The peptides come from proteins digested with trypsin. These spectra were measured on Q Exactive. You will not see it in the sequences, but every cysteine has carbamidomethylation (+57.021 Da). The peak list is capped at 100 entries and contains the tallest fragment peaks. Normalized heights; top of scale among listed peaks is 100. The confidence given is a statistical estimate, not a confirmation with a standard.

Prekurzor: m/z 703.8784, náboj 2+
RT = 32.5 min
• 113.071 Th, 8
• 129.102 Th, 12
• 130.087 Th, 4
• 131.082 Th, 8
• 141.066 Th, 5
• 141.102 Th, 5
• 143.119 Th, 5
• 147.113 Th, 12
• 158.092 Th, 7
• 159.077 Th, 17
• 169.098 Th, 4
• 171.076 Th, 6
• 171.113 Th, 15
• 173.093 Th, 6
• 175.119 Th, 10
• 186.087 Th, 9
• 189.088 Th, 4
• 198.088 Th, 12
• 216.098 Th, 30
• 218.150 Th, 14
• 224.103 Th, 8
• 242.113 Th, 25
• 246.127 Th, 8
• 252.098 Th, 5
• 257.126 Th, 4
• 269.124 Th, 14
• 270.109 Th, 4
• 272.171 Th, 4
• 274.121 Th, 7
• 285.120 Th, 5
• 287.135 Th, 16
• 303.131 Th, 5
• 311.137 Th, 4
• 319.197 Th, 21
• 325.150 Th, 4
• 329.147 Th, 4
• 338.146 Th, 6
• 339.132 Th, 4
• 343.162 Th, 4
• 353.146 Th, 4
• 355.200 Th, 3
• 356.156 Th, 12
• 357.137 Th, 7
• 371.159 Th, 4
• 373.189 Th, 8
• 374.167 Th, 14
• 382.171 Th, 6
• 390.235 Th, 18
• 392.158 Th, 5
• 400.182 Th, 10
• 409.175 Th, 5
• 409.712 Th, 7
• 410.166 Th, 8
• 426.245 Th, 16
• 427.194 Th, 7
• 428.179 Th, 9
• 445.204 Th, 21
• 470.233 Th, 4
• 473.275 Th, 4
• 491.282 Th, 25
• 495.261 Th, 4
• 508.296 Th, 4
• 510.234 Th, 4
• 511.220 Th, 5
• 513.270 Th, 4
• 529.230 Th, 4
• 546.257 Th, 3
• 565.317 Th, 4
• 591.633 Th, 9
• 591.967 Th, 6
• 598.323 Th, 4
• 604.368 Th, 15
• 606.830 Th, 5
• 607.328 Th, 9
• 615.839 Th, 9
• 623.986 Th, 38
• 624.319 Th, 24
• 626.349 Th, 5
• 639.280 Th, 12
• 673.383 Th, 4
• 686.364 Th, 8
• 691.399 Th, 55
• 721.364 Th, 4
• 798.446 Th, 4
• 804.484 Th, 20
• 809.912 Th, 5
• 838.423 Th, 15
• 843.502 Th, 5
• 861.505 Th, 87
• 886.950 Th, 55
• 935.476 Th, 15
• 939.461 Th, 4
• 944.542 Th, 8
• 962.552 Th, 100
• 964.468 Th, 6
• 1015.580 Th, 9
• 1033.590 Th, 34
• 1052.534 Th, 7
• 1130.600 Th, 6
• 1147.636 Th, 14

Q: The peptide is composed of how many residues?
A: Residues: 15.

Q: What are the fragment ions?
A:
962.55  y10
861.51  y9
691.40  y7
1033.59  y11
216.10  int(TN)
491.28  y5
242.11  b3-H2O
319.20  y3
445.20  b5
804.48  y8
390.24  y4
159.08  b2
287.14  int(TNA)
604.37  y6
171.11  int(GL)
1147.64  y12
269.12  int(TNA-H2O)
218.15  y2
374.17  b4
356.16  b4-H2O
129.10  y1-H2O
147.11  y1
198.09  int(TN-H2O)
186.09  int(NA)
615.84  y13-H2O^2+
428.18  b5-NH3
1015.58  y11-H2O
131.08  a2
944.54  y10-H2O
427.19  b5-H2O
158.09  int(NA-CO)
357.14  b4-NH3
171.08  int(ST-H2O)
173.09  int(AT)
1130.60  y12-NH3
303.13  int(STN)
285.12  int(STN-H2O)
141.07  b2-H2O
143.12  int(GL-CO)
843.50  y9-H2O
189.09  int(ST)
130.09  y1-NH3
508.30  y11-H2O^2+
565.32  y12-H2O^2+
473.28  y5-H2O
673.38  y7-H2O
529.23  b6-NH3
546.26  b6

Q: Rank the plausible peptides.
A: ASTNATGLSLTATAK
Chance of being right: 0.99
Also possible: -

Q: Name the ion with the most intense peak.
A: Ion y10 is the peak at m/z 962.552: the last 10 residues (TGLSLTATAK), charge 1+.

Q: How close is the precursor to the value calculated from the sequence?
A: The calculated value is m/z 703.8779, and the resulting error is +0.7 ppm.

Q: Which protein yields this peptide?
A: DUF2993 domain-containing protein (FRAAL1579, Q0RQE1), residues 256 to 270.